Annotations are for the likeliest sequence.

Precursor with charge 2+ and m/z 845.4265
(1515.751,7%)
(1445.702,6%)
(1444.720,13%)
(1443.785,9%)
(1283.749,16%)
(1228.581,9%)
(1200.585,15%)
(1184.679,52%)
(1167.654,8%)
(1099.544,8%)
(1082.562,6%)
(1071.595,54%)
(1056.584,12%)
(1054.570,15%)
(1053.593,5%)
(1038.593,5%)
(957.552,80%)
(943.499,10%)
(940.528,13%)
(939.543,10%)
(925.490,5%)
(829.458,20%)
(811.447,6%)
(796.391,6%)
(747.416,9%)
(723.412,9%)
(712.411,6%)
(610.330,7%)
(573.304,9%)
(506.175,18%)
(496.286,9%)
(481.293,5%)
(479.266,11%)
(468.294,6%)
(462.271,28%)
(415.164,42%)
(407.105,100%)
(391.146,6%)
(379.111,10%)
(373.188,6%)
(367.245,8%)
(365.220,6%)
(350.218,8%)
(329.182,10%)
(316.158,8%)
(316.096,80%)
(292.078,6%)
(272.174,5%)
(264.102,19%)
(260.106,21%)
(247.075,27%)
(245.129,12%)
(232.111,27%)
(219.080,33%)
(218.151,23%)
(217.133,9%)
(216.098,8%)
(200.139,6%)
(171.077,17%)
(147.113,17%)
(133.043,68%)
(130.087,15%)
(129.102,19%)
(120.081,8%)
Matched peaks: 407.105 = b3; 957.552 = y8; 133.043 = imm C(cam); 1071.595 = y9; 1184.679 = y10; 219.080 = a2; 462.271 = y4; 232.111 = int(C(cam)V-CO); 247.075 = b2; 218.151 = y2; 260.106 = int(C(cam)V); 129.102 = y1-H2O; 506.175 = b4; 147.113 = y1; 1283.749 = y11; 1054.570 = y9-NH3; 1200.585 = a10; 130.087 = y1-NH3; 940.528 = y8-NH3; 245.129 = int(PF); 379.111 = a3; 939.543 = y8-H2O; 217.133 = int(PF-CO); 1228.581 = b10; 573.304 = y5-H2O; 1443.785 = y12; 747.416 = y6; 496.286 = int(PLRE); 367.245 = int(PLR); 1099.544 = b9; 1167.654 = y10-NH3; 120.081 = imm F; 200.139 = y2-H2O; 292.078 = int(MC(cam)); 373.188 = int(C(cam)VL); 365.220 = y3; 391.146 = int(MC(cam)V); 1053.593 = y9-H2O; 481.293 = int(NPLR)
Suggested sequence: DMC(cam)VLNPLREPFAK
Conf.: almost certain
Elemental formula: C74H120N20O21S2; Calculated mass: 1688.8378 Da; Precursor error: +0.4 ppm; Intensity explained: 71%; Bonds covered: 11 of 13; Observed mass: 1688.838 Da; Stretches of unproven order: D1-M2, P7-L8

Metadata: Sample details: run type: standard. Fragmented using HCD. The sample consists of synthetic peptides.